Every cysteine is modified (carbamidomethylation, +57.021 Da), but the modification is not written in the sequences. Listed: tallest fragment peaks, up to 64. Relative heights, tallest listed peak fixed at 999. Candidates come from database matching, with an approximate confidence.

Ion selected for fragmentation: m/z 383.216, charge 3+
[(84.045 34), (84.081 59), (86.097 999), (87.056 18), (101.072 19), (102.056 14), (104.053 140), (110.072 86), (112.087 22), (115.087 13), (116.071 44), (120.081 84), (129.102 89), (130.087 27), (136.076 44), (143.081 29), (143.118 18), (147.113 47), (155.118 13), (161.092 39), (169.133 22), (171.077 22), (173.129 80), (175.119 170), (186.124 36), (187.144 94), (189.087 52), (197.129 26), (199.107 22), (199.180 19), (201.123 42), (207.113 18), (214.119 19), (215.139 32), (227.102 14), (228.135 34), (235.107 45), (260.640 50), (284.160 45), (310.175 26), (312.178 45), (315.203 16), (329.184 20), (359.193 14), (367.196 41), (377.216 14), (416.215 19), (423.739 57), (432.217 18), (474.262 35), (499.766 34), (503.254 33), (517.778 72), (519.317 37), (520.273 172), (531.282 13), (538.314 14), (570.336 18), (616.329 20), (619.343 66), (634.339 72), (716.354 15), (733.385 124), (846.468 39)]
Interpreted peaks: 86.10 is Imm-L/I; 87.06 is Imm-N; 110.07 is Imm-H; 112.09 is Imm-R-NH3; 161.09 is ST-CO internal; 171.08 is ST-H2O internal; 173.13 is a2; 175.12 is y1; 186.12 is NV-CO internal; 187.14 is TL-CO internal; 189.09 is ST internal; 197.13 is TL-H2O internal; 201.12 is b2; 214.12 is NV internal; 215.14 is TL internal; 228.14 is LN internal; 260.64 is y4²⁺; 284.16 is b3-H2O; 310.18 is y5²⁺; 312.18 is y2; 329.18 is TLN internal; 367.20 is y6²⁺; 377.22 is p-H2O³⁺; 416.22 is STLN internal; 423.74 is y7²⁺; 474.26 is y8²⁺; 517.78 is y9²⁺; 520.27 is y4; 619.34 is y5; 716.35 is y6-NH3; 733.39 is y6; 846.47 is y7
Proposed sequence: ISTLNVHAHR, confident
Modified residues: none | Elemental formula: C49H82N18O14 | Matched intensity: 70% | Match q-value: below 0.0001 | Neutral mass: 1146.626 Da | Residues the ladder does not order: H7-A8

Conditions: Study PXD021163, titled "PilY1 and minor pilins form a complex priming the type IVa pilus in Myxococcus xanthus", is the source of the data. Taxon: Myxococcus xanthus DK 1622. Sample conditions: strain: DK1622 derivative. Digestion enzyme: trypsin. The peptides were measured on Q Exactive.